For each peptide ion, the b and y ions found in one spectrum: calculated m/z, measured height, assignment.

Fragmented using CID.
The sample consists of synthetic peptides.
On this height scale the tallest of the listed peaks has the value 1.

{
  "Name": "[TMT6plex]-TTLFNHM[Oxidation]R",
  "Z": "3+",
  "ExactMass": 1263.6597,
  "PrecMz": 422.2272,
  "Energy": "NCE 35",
  "mzs": [230.110,287.132,322.154,360.666,432.266,459.213,472.264,545.350,573.256,692.418,720.325,806.461],
  "intensities": [0.14,0.14,0.21,0.29,0.29,0.36,0.21,1.00,0.43,0.21,0.14,0.14],
  "annotation": ["y3^2","y4^2","y2","y5^2","b2","y3","b6^2","b3","y4","b4","y5","b5"]
}

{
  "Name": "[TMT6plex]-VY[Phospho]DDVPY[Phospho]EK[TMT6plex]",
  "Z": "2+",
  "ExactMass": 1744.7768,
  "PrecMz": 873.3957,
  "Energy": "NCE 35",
  "mzs": [329.239,376.276,505.318,572.268,687.295,748.348,802.322,845.401,901.391,944.469,998.443,1059.496,1174.523,1241.473,1370.516,1417.553],
  "intensities": [0.03,0.14,0.06,0.05,0.34,0.05,0.97,1.00,0.74,0.66,0.02,0.25,0.05,0.03,0.08,0.03],
  "annotation": ["b1","y1","y2","b2","b3","y3","b4","y4","b5","y5","b6","y6","y7","b7","b8","y8"]
}

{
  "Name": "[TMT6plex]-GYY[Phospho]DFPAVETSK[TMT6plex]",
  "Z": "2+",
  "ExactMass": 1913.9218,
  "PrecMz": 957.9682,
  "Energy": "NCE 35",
  "mzs": [287.192,376.276,450.255,463.308,564.355,693.398,792.466,808.312,863.504,960.556,1052.433,1107.625,1123.470,1222.652,1351.581,1465.681,1628.745],
  "intensities": [0.01,0.05,0.04,0.06,0.16,0.20,0.10,1.00,0.06,0.08,0.02,0.73,0.09,0.17,0.11,0.02,0.03],
  "annotation": ["b1","y1","b2","y2","y3","y4","y5","b4","y6","y7","b6","y8","b7","y9","b9","y10","y11"]
}

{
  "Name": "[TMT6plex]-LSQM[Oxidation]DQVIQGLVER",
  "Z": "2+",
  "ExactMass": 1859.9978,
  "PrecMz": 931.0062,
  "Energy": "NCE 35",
  "mzs": [701.394,814.478,820.407,1041.605,1518.758],
  "intensities": [0.17,0.17,0.50,1.00,0.17],
  "annotation": ["y6","y7","b5","y9","y13"]
}

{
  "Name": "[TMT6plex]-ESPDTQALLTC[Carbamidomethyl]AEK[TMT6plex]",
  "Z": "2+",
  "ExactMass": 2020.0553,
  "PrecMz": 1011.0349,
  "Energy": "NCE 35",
  "mzs": [359.213,376.276,446.245,505.318,543.298,576.355,658.325,736.386,739.890,759.372,788.416,831.932,837.434,887.431,950.518,958.468,1063.602,1071.552,1134.639,1184.636,1262.698,1285.684,1363.745,1445.714,1478.772,1516.751,1575.825,1645.794,1662.857],
  "intensities": [0.20,0.23,0.25,0.14,0.01,0.14,1.00,0.33,0.02,0.10,0.01,0.01,0.66,0.29,0.55,0.39,0.33,0.48,0.35,0.37,0.13,0.12,0.82,0.05,0.04,0.06,0.31,0.16,0.17],
  "annotation": ["b1","y1","b2","y2","b3","y3","b4","y4","y11^2","b5","y12^2","y13^2","y5","b6","y6","b7","y7","b8","y8","b9","y9","b10","y10","b11","y11","b12","y12","b13","y13"]
}

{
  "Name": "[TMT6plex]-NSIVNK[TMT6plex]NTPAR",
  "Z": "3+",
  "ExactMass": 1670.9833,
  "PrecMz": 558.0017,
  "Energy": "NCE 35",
  "mzs": [175.119,246.156,343.209,344.213,431.245,444.257,458.282,515.304,544.329,564.838,614.874,621.380,643.398,664.896,713.925,749.443,757.441,1029.600,1128.669],
  "intensities": [0.11,0.01,0.07,0.09,0.08,0.10,0.06,0.12,0.13,0.07,0.29,0.08,0.23,0.63,0.11,0.69,1.00,0.01,0.01],
  "annotation": ["y1","y2","y3","b1","b2","y4","y6^2","y7^2","b3","y8^2","b7^2","y9^2","b4","y10^2","b9^2","b10^2","b5","y7","y8"]
}

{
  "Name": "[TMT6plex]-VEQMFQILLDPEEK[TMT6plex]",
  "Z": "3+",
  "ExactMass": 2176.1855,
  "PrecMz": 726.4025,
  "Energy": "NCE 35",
  "mzs": [366.210,376.276,423.724,480.266,505.318,536.808,593.350,634.361,657.379,717.380,731.414,846.441,864.449,959.525,992.507,1072.609,1105.591,1218.675,1331.760,1446.786],
  "intensities": [0.45,0.24,0.10,0.05,0.24,0.05,0.05,0.12,0.02,0.14,0.14,1.00,0.05,0.24,0.17,0.05,0.17,0.05,0.05,0.17],
  "annotation": ["y4^2","y1","y5^2","y6^2","y2","y7^2","y8^2","y3","y9^2","b4","y4","y5","b5","y6","b6","y7","b7","b8","b9","b10"]
}

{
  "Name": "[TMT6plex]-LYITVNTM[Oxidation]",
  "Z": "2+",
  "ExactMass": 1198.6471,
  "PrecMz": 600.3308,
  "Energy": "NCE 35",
  "mzs": [267.101,343.254,381.144,480.212,506.318,581.260,619.402,694.344,720.449,819.518,857.407,933.561,1034.608],
  "intensities": [0.27,0.10,0.47,0.12,0.08,0.34,0.34,0.05,0.16,1.00,0.09,0.51,0.59],
  "annotation": ["y2","b1","y3","y4","b2","y5","b3","y6","b4","b5","y7","b6","b7"]
}

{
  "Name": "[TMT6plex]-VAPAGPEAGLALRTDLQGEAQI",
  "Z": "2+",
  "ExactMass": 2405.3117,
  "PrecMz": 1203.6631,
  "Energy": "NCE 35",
  "mzs": [400.276,497.328,568.366,625.387,645.320,657.854,714.396,716.927,722.440,742.907,758.404,767.451,778.426,824.965,842.947,851.482,873.431,881.507,891.473,919.984,922.520,945.536,955.503,974.047,974.479,979.541,1004.029,1038.568,1039.547,1074.087,1092.625,1130.580,1138.116,1163.662,1243.664,1276.746,1314.701,1427.785,1432.847,1484.807,1533.895,1555.844,1648.922,1684.886,1762.006,1781.939,1838.961,1890.065,1909.998,1947.086],
  "intensities": [0.20,0.03,0.10,0.10,0.07,0.10,0.10,0.10,0.03,0.03,0.07,0.07,0.03,0.43,0.10,0.23,0.07,0.17,0.10,0.17,0.23,0.33,0.13,0.17,0.87,0.23,0.37,1.00,0.40,0.53,0.33,0.40,0.83,0.27,0.10,0.13,0.20,0.07,0.13,0.17,0.03,0.43,0.37,0.07,0.07,0.23,0.33,0.10,0.13,0.03],
  "annotation": ["b2","b3","b4","b5","y6","y12^2","y13^2","b13^2","b6","y14^2","y7","b14^2","y15^2","b15^2","y16^2","b7","y8","b16^2","y17^2","y18^2","b8","b17^2","y19^2","b18^2","y9","b9","y20^2","b19^2","y21^2","b20^2","b10","y10","b21^2","b11","y11","b12","y12","y13","b13","y14","b14","y15","b15","y16","b16","y17","y18","b17","y19","b18"]
}

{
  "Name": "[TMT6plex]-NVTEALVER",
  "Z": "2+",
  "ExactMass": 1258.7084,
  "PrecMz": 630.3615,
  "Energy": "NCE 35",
  "mzs": [304.162,344.213,358.701,403.230,443.282,458.759,516.314,544.329,587.351,673.372,716.394,744.409,817.441,857.493,916.510,956.561,1085.604],
  "intensities": [0.03,0.46,0.04,0.07,0.33,0.05,0.13,0.17,0.75,0.67,0.12,0.66,0.55,0.83,0.49,0.53,1.00],
  "annotation": ["y2","b1","y6^2","y3","b2","y8^2","y4","b3","y5","b4","y6","b5","y7","b6","y8","b7","b8"]
}

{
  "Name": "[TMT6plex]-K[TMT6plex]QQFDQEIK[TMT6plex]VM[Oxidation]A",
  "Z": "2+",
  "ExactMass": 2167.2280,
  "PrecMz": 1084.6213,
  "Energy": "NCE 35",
  "mzs": [587.428,681.875,693.417,715.487,738.417,806.501,843.545,917.046,935.543,966.580,990.614,1040.097,1063.602,1105.641,1178.629,1233.699,1325.697,1362.742,1453.756,1475.826,1581.814],
  "intensities": [0.14,0.02,0.05,0.06,0.03,0.05,0.07,1.00,0.02,0.75,0.07,0.29,0.25,0.74,0.03,0.04,0.02,0.14,0.02,0.13,0.03],
  "annotation": ["b1","b7^2","y4","b2","b8^2","y5","b3","b9^2","y6","b10^2","b4","b11^2","y7","b5","y8","b6","y9","b7","y10","b8","y11"]
}

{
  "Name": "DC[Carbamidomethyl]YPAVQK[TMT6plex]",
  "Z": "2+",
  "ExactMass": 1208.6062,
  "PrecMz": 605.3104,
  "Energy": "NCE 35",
  "mzs": [276.065,376.276,386.250,439.128,467.782,504.334,536.181,547.797,674.440,706.286,771.493,834.345,934.556],
  "intensities": [0.13,0.34,0.30,0.39,0.31,0.59,0.02,0.07,0.02,0.42,1.00,0.16,0.14],
  "annotation": ["b2","y1","y5^2","b3","y6^2","y2","b4","y7^2","y4","b6","y5","b7","y6"]
}

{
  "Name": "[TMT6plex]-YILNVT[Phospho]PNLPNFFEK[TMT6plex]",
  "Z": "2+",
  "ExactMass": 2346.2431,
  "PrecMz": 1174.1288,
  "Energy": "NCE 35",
  "mzs": [376.276,393.234,505.318,506.318,619.402,652.387,733.445,799.455,832.513,913.498,978.016,1010.551,1013.527,1110.580,1123.635,1224.623,1237.678,1334.731,1337.707,1515.745,1614.813,1728.856,1841.940,1842.939,1955.024,1971.982],
  "intensities": [0.05,0.04,0.03,0.08,0.08,0.03,0.16,0.03,0.12,0.03,0.01,0.33,0.02,0.22,0.09,0.02,0.03,1.00,0.09,0.02,0.01,0.02,0.01,0.02,0.01,0.01],
  "annotation": ["y1","b1","y2","b2","b3","y3","b4","y4","b5","y5","y14^2","y6","b6","b7","y7","b8","y8","y9","b9","y10","y11","y12","y13","b13","y14","b14"]
}